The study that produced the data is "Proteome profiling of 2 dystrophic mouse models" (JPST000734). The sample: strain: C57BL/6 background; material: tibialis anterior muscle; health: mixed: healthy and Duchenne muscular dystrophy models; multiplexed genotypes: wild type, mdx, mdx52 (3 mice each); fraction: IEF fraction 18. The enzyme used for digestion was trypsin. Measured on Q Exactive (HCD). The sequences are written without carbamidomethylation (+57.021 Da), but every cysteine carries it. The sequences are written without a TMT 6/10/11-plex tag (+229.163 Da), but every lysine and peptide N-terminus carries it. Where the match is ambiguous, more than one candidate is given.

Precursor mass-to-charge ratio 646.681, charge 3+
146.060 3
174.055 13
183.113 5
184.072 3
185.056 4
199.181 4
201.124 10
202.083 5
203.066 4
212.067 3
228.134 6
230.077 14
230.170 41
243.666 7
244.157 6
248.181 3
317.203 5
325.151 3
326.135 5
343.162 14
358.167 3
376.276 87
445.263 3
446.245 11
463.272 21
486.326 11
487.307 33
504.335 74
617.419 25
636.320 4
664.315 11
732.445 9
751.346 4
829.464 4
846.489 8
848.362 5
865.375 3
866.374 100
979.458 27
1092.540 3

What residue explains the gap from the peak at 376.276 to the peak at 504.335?
Gap: 128.059 | Match: glutamine (Q) | Residue mass: 128.059

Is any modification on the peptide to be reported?
Yes, list dioxidation on W3.

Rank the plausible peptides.
1. SEW[Dioxidation]SDLLNDLQK, strong, 90%

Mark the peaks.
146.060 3 ?
174.055 13 ?
183.113 5 ?
184.072 3 ?
185.056 4 int. SD-H2O
199.181 4 ?
201.124 10 ?
202.083 5 int. ND-CO
203.066 4 int. SD
212.067 3 ?
228.134 6 int. LN
230.077 14 int. ND
230.170 41 whole tag
243.666 7 ?
244.157 6 y2-NH3 2+
248.181 3 ?
317.203 5 b1
325.151 3 ?
326.135 5 ?
343.162 14 int. LND
358.167 3 ?
376.276 87 y1
445.263 3 ?
446.245 11 b2
463.272 21 ?
486.326 11 y2-H2O
487.307 33 y2-NH3
504.335 74 y2
617.419 25 y3
636.320 4 a3
664.315 11 b3
732.445 9 y4
751.346 4 b4
829.464 4 y5-NH3
846.489 8 y5
848.362 5 b5-H2O
865.375 3 ?
866.374 100 b5
979.458 27 b6
1092.540 3 b7

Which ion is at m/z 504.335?
m/z 504.335 corresponds to y2, i.e. the last 2 residues (QK), charge 1+.

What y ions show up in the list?
y1, y2, y3, y4 and y5.

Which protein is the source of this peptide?
ATP-dependent 6-phosphofructokinase, muscle type (Pfkm, P47857), residues 130 to 141.

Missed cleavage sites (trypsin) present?
None present.